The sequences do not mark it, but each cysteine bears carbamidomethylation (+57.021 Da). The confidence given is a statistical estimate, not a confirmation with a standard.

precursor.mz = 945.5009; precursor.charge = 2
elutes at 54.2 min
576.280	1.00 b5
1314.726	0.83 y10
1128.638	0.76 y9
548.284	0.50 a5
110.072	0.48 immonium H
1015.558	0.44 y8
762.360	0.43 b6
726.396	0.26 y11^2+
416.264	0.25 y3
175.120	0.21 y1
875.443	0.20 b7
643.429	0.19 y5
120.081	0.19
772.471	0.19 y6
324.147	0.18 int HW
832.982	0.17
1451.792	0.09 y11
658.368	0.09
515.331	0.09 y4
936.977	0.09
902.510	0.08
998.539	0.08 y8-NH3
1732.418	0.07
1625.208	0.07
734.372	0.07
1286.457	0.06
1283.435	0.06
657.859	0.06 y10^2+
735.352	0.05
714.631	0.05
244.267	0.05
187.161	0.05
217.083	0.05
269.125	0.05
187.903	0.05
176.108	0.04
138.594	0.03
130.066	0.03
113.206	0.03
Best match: (-17.03)-QDVLHWLNEEKVIQR
Confidence: 99%
Modifications: cyclisation to pyroglutamate on the N-terminus; Formula: C85H132N24O25; Monoisotopic mass: 1888.9795 Da; Mass error: +4.1 ppm; Share of listed intensity explained: 81%; Cleavages seen: 9 of 14; Protein: Serine/threonine-protein phosphatase 6 regulatory subunit 2 (PPP6R2, O75170); Location: 180-194; Taxon: Homo sapiens; Precursor neutral mass: 1888.987 Da; Stretches of unproven order: Q1-L4, N8-E9, I13-Q14

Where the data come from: The sample material stems from Homo sapiens. Proteins were proteolysed with trypsin. Precursor fragmentation: HCD.